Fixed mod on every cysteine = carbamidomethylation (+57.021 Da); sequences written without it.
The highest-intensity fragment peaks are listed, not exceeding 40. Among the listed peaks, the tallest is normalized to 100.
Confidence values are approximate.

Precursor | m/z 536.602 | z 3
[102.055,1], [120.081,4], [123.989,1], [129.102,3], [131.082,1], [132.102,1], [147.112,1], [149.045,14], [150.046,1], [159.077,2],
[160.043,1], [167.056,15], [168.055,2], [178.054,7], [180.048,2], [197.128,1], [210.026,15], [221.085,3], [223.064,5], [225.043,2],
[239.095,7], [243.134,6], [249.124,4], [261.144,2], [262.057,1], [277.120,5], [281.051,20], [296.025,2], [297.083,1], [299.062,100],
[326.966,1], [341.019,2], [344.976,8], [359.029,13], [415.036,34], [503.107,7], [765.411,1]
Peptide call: TGELNEAQFDEKVK (tentative)
Assigned peaks: y1 at 147.112, y6 at 765.411, b2 at 159.077, y1-H2O at 129.102, a2 at 131.082, imm. E at 102.055, imm. F at 120.081

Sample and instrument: The enzyme used for digestion was trypsin. Tandem mass spectra were obtained on Orbitrap Fusion. Fragments with a clear isotope pattern were recalculated as singly charged ions.